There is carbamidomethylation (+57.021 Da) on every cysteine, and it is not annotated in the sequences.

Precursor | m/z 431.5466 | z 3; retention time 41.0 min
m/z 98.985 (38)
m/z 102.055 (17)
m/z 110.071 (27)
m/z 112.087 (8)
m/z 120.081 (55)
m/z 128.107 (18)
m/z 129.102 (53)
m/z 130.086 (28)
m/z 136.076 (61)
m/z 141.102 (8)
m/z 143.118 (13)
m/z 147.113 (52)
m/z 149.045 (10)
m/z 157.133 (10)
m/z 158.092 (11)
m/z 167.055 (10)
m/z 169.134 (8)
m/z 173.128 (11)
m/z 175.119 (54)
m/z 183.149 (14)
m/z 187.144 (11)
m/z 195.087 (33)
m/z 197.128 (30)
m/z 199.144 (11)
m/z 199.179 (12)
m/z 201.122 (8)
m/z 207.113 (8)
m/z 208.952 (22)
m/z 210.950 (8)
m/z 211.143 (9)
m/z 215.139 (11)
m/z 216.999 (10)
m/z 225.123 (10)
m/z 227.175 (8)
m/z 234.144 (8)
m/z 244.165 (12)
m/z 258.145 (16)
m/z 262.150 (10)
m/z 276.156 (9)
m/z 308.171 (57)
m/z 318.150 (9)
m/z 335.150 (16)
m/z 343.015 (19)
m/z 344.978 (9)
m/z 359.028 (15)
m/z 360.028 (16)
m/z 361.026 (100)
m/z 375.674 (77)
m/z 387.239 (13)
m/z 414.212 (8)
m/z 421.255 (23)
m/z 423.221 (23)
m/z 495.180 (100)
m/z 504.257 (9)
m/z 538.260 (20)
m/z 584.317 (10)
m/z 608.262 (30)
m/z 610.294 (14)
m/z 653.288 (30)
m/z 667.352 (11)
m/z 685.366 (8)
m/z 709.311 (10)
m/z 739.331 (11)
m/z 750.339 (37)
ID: GHLLYTLCCR
Estimated confidence: 0.50
Other contenders: GHLIYTLCCR, 0.50
The I/L forms fit the peaks equally well.
Precursor neutral mass: 1291.618 Da
Explained peaks under the best match:
| m/z | ion |
|---|---|
| 495.180 | y3 |
| 136.076 | imm Y |
| 308.171 | b3 |
| 175.119 | y1 |
| 195.087 | b2 |
| 608.262 | y4 |
| 110.071 | imm H |
| 421.255 | b4 |
| 335.150 | y2 |
| 667.352 | b6-H2O |
| 158.092 | y1-NH3 |
| 709.311 | y5 |
| 584.317 | b5 |
| 112.087 | imm R-NH3 |
| 685.366 | b6 |

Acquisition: This sample is of Mus musculus origin. Sample details: strain: C57BL/6; material: jejunum enterocytes. The peptides come from proteins digested with trypsin. Fragmentation used: HCD.